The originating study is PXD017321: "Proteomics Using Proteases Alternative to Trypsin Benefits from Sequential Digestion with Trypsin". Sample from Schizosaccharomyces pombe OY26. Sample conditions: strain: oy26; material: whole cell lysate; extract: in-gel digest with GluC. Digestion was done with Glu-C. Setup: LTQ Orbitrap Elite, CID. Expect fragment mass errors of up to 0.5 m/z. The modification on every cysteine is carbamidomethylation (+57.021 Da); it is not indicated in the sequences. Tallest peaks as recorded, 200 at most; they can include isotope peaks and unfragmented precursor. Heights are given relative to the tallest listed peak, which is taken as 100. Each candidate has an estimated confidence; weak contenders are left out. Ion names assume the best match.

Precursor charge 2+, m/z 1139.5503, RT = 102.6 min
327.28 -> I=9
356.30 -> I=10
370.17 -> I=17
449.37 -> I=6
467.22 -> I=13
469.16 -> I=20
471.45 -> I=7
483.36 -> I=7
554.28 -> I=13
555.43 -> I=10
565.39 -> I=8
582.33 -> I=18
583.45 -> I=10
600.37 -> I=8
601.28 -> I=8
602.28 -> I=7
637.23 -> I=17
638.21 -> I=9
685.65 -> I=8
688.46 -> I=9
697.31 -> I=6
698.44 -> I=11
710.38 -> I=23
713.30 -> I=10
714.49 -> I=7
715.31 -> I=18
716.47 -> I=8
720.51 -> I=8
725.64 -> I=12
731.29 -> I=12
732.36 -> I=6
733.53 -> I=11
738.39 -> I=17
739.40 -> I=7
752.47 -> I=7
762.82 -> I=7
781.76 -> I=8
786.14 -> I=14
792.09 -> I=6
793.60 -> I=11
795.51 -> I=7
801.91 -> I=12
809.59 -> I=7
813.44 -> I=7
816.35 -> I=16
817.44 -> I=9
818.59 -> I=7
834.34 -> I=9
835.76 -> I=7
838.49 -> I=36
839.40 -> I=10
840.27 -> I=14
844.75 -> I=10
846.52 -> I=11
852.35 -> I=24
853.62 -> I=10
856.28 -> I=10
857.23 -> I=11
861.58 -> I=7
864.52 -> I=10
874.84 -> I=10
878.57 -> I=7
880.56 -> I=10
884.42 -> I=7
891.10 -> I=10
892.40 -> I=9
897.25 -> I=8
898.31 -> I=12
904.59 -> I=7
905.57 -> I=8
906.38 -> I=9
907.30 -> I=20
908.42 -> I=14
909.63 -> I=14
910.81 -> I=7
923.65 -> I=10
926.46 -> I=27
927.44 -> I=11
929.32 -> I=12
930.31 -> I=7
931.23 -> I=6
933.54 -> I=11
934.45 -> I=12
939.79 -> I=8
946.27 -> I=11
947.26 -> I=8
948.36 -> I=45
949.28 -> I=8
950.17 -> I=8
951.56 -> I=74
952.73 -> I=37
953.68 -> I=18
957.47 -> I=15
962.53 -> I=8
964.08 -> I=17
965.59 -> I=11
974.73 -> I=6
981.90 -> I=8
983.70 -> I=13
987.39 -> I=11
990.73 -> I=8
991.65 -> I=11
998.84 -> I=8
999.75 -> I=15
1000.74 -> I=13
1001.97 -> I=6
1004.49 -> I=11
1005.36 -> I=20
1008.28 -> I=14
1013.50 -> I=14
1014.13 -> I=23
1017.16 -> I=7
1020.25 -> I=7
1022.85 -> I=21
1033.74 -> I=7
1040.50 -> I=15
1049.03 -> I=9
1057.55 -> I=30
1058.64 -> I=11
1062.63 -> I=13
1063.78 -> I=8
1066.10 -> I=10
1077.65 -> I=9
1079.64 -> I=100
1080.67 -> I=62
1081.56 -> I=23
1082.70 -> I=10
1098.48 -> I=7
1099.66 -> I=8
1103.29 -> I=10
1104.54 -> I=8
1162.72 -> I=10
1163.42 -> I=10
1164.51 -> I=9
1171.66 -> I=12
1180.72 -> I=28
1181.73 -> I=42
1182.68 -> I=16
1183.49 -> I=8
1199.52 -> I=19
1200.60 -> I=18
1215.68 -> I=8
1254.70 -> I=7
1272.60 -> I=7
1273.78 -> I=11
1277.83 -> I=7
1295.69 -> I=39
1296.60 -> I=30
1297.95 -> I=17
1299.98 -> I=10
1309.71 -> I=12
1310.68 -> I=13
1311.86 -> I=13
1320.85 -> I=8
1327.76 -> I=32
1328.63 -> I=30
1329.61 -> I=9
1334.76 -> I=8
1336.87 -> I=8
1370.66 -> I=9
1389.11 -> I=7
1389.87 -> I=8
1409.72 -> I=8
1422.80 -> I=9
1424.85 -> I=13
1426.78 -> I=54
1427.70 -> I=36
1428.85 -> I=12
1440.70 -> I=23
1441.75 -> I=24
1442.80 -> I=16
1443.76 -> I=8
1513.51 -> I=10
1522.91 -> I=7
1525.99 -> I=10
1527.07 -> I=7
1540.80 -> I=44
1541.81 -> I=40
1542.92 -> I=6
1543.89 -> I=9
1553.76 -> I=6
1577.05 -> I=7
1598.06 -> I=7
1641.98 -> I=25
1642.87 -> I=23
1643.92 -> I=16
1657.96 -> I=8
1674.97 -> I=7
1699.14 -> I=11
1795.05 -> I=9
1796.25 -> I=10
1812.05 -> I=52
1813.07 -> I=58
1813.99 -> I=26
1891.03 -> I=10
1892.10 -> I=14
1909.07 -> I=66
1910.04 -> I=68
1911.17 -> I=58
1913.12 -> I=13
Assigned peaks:
467.22	y4
637.23	y6
738.39	y7
852.35	y8
1098.48	y10
1199.52	y11
1327.76	y12
1440.70	y13
1553.76	y14
1909.07	y17
370.17	b4
838.49	b8
951.56	b9
1079.64	b10
1180.72	b11
1295.69	b12
1426.78	b13
1540.80	b14
449.37	b5-H2O
933.54	b9-H2O
1062.63	b10-NH3
1162.72	b11-H2O
1277.83	b12-H2O
1409.72	b13-NH3
1522.91	b14-H2O
923.65	a9
1812.05	b17 or y16
638.21	y6 isotope
739.40	y7 isotope
839.40	b8 isotope
952.73	b9 isotope
1063.78	b10-NH3 isotope
1080.67	b10 isotope
1200.60	y11 isotope
1296.60	b12 isotope
1328.63	y12 isotope
1427.70	b13 isotope
1441.75	y13 isotope
1541.81	b14 isotope
1910.04	y17 isotope
Ranking:
  AKAVPEELLQTDMNTGLTMSE, secure, 99%
Modifications: none
Elemental formula: C95H160N24O36S2
Theoretical neutral mass: 2277.0868 Da
Explained intensity: 37%
Protein: Plasma membrane ATPase 1 (pma1, P09627)
Residues: 70-90
Neutral mass: 2277.086 Da
Order taken from the database: A1-V4, P5-E7, G16-L17, T18-E21